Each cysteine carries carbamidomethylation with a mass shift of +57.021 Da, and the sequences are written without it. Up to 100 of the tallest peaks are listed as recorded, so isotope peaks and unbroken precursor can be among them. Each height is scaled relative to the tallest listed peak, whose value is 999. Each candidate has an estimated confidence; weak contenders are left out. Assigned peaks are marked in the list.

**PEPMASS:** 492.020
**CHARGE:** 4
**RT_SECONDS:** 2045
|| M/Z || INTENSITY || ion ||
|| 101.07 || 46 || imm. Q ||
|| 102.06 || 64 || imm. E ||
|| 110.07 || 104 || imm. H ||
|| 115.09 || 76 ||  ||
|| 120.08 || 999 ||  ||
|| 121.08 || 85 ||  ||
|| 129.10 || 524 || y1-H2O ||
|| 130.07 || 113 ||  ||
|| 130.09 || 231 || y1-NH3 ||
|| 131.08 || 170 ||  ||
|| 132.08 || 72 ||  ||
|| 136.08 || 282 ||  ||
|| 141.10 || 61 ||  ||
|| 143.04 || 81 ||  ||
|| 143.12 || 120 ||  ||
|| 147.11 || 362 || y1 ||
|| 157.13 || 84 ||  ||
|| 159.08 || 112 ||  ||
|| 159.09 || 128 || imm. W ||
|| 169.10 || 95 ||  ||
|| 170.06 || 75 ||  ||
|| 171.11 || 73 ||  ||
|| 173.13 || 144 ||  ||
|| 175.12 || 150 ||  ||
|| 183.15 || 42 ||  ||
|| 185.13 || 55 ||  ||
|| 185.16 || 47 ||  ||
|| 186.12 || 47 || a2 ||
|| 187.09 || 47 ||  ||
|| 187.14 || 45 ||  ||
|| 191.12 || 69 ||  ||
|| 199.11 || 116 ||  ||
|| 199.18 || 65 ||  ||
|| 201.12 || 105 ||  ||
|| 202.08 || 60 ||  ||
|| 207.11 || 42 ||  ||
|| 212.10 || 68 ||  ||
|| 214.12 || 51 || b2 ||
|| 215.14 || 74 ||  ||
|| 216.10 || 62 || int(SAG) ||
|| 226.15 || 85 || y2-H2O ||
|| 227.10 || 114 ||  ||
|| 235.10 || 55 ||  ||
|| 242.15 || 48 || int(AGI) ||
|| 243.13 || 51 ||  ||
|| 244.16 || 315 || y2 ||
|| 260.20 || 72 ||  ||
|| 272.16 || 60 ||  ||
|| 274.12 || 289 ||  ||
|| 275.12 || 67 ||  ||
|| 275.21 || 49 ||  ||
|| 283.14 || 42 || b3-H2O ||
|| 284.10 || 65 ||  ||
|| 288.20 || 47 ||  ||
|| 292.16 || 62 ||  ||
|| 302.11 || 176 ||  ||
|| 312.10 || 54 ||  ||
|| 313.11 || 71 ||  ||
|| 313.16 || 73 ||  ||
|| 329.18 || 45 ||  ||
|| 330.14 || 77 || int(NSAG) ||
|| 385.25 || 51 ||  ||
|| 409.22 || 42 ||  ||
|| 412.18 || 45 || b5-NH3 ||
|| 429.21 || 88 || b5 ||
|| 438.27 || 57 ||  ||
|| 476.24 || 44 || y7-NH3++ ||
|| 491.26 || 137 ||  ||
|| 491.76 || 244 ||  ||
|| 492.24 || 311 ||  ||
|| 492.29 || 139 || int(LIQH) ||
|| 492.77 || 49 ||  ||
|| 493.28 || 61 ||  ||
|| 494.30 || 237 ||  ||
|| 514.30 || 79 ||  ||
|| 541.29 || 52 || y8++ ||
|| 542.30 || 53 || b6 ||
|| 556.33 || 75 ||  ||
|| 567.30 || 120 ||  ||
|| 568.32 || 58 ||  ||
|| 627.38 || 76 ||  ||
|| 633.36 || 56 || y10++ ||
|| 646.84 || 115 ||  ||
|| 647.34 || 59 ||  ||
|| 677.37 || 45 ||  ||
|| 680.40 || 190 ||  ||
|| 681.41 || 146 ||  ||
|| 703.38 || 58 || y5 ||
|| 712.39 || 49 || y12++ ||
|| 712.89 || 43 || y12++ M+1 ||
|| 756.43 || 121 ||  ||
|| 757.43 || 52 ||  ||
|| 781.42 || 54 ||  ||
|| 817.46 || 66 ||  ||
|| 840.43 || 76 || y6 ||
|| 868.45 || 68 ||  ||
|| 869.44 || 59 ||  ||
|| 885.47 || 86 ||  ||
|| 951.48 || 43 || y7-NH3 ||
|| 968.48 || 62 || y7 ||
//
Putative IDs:
  VNSAGIASALIQHEW[Oxidation]KPK 0.70
Measured neutral mass: 1964.051 Da

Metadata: Sample species: Arabidopsis thaliana. Experimental condition: strain: Col-0; material: seedling nuclei; time: 15-day-old seedlings; medium: MS medium with 1% sucrose; extract: nuclear protein extract. Digestion protease: trypsin. Instrument for these spectra: Q Exactive Plus.